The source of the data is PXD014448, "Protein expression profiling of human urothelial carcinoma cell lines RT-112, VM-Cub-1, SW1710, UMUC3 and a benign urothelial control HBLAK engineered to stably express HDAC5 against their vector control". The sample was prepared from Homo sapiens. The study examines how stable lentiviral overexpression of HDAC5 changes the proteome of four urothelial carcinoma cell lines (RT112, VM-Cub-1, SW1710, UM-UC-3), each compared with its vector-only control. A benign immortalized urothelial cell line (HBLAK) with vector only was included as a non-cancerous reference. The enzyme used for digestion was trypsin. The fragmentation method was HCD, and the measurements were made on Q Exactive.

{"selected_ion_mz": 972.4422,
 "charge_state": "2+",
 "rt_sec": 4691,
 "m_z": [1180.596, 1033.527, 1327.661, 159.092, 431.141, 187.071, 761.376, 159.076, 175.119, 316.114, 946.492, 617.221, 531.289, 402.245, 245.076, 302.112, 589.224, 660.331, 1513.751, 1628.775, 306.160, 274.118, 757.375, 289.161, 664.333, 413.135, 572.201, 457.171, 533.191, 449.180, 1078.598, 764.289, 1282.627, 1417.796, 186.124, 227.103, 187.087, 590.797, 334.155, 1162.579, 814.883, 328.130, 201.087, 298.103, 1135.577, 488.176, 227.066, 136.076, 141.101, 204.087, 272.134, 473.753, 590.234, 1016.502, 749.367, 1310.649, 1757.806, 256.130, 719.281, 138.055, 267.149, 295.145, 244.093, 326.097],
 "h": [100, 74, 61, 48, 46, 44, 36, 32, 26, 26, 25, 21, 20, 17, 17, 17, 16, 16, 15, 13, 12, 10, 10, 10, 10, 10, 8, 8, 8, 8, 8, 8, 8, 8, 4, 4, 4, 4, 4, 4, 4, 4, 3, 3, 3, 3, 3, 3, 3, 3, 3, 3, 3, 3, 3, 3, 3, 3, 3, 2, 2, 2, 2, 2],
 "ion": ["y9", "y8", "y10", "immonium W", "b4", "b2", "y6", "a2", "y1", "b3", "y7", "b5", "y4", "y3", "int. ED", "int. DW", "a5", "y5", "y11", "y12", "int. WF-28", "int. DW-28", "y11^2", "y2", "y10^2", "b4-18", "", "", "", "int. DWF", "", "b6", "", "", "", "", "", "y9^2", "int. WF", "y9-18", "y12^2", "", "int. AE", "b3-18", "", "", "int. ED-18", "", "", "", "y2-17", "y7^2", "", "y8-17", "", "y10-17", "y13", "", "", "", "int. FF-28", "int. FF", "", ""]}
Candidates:
1. DAEDWFFSK[+57.0215]TEELNR 0.90
Modified residues: carbamidomethylation on K9 | Chemical formula: C86H122N22O30 | Mass error: +0.1 ppm | Protein: Keratin, type I cytoskeletal 17 (KRT17, Q04695) | Position in protein: 270-284 | Protein's organism: Homo sapiens | Measured neutral mass: 1942.870 Da | Order taken from the database: D1-A2